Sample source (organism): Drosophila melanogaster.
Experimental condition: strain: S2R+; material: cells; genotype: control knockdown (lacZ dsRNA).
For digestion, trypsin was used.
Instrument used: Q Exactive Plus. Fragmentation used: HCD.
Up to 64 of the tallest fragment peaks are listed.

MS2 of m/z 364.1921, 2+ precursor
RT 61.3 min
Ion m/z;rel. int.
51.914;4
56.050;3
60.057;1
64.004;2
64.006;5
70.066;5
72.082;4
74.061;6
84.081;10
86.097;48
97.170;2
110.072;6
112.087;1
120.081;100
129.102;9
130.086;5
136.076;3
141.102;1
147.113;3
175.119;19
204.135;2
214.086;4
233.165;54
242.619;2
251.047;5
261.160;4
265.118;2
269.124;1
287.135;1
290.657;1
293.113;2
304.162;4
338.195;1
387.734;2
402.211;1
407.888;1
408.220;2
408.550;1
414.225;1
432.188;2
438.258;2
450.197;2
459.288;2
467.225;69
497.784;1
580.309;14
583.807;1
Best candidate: VGFYGGK
Reliability: 75%
Could also be: nothing close
Neutral mass: 726.370 Da
Fragment assignments: 120.081: Imm-F, 467.225: b(4), 84.081: Imm-K-17, 129.102: a(2), 130.086: y(1)-17, 261.160: y(3), 72.082: Imm-V, 304.162: b(3), 147.113: y(1), 136.076: Imm-Y, 204.135: y(2)